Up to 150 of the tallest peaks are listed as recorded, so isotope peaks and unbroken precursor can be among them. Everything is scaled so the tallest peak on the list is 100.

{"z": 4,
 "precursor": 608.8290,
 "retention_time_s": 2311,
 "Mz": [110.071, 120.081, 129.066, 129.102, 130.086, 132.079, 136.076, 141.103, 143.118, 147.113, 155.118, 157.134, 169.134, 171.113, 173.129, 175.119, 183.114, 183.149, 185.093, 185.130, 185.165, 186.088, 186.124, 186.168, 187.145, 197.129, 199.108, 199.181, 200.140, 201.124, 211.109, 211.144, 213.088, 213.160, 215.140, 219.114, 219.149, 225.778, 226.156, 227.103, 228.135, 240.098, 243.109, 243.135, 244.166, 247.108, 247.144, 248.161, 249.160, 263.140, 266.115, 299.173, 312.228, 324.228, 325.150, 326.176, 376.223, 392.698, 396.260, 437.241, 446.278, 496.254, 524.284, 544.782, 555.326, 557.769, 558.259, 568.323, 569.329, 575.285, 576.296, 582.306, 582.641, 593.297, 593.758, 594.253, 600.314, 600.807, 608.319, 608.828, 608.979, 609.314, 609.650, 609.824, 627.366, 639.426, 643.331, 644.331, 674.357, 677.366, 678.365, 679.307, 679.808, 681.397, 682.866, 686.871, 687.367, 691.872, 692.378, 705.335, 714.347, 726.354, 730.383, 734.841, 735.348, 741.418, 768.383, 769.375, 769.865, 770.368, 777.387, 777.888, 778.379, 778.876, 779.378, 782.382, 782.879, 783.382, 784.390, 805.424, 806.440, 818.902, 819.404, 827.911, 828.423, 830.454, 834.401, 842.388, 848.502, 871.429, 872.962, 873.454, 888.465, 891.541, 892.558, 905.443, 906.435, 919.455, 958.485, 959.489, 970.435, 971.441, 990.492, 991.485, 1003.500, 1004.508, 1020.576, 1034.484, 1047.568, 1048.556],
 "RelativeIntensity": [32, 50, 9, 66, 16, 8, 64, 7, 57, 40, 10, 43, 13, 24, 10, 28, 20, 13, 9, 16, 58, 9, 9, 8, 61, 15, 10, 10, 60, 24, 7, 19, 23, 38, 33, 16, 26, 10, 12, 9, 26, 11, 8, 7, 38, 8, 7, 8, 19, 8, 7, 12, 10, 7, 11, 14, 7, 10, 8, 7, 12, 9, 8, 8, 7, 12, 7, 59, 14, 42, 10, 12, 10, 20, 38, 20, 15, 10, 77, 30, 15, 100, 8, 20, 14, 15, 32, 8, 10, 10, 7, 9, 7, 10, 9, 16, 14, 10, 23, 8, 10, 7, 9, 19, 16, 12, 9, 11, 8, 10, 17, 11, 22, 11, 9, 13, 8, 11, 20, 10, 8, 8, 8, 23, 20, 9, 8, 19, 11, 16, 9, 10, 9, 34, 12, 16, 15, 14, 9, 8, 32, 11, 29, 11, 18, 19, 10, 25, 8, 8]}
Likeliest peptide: VLVYIEQQSPDIAQGVHGHLTK (confidence 90%)
Mods: none
Molecular formula: C109H174N30O33
Monoisotopic mass: 2431.2860 Da
Precursor mass error: +0.4 ppm
Intensity explained: 17%
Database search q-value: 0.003
Neutral mass: 2431.287 Da
Peaks accounted for:
129.102: y1-H2O
136.076: Imm-Y
185.165: a2
147.113: y1
213.160: b2
110.071: Imm-H
608.828: prec⁴⁺
692.378: y6
130.086: y1-NH3
686.871: y13²⁺
687.367: y13²⁺ iso1
312.228: b3
730.383: y14²⁺
248.161: y2
1047.568: y10
186.168: a2 iso1
524.284: y10²⁺
555.326: y5

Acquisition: Protein cleavage by trypsin. Fragmentation method: HCD.